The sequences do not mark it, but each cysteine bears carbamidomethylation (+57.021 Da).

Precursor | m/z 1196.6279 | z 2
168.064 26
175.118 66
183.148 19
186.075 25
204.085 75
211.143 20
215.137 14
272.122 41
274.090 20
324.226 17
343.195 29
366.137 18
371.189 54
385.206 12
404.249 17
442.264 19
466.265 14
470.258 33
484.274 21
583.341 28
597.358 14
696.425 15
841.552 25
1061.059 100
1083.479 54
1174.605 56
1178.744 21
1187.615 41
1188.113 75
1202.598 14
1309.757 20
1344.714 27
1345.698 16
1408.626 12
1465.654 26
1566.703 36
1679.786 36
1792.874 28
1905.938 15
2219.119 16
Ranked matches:
- VGDVVIILTGWRPGSGYTNTMR (90%)
Mods: none
Molecular formula: C106H170N30O31S
Calculated monoisotopic mass: 2391.2369 Da
Intensity explained: 62%
Protein's organism: Sparus aurata
Observed mass: 2391.241 Da
Stretches of unproven order: V1-D3, L8-R12, P13-M21
Ions assigned:
m/z 175.118: y1
m/z 215.137: int. LT
m/z 272.122: b3
m/z 343.195: a4
m/z 371.189: b4
m/z 442.264: a5
m/z 470.258: b5
m/z 583.341: b6
m/z 696.425: b7
m/z 1061.059: y19++
m/z 1083.479: y10
m/z 1187.615: p-H2O++
m/z 1188.113: p-NH3++
m/z 1309.757: b12
m/z 1408.626: y12-NH3
m/z 1465.654: y13-NH3
m/z 1566.703: y14-NH3
m/z 1679.786: y15-NH3
m/z 1792.874: y16-NH3
m/z 1905.938: y17-NH3
m/z 2219.119: y20-NH3

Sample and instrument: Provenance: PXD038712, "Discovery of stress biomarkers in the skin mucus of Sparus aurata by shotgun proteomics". Source species: Sparus aurata. The sample: material: skin mucus; treatment: hypoxia. enzyme=trypsin. The measurements were made on Q Exactive.